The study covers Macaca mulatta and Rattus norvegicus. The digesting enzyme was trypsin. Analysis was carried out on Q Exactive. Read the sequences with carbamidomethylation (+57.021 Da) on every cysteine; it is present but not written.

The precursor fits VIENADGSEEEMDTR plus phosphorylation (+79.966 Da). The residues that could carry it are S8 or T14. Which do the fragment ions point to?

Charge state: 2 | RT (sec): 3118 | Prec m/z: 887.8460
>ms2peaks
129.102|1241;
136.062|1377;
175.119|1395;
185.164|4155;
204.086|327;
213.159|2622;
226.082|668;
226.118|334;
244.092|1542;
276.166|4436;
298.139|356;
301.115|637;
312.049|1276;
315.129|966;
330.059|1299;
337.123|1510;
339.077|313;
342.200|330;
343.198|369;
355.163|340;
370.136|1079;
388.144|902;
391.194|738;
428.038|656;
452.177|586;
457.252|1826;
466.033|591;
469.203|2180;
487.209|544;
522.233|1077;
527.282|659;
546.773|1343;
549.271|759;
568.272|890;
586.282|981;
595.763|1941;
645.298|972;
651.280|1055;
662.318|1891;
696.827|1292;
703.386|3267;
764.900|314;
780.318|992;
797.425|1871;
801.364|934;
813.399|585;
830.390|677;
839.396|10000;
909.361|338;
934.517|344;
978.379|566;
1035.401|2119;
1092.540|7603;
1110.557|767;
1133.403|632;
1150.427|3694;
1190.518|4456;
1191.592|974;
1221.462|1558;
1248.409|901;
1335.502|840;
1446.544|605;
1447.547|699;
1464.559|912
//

The answer is S8, corresponding to VIENADGS(+79.97)EEEMDTR. Putting the modification on S8 matches y2 at 276.166, y4 at 522.233 and y5 at 651.280; putting it on T14 does not.

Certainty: confident, 99%
Annotation: 175.119 y1, 185.164 a2, 213.159 b2, 244.092 int(ADG), 276.166 y2, 301.115 int(NAD), 315.129 int(ENA), 342.200 b3, 391.194 y3, 522.233 y4, 527.282 b5, 651.280 y5, 780.318 y6, 909.361 y7, 978.379 y8-H3PO4, 1035.401 y9-H3PO4, 1150.427 y10-H3PO4, 1221.462 y11-H3PO4, 1248.409 y10, 1335.502 y12-H3PO4, 1464.559 y13-H3PO4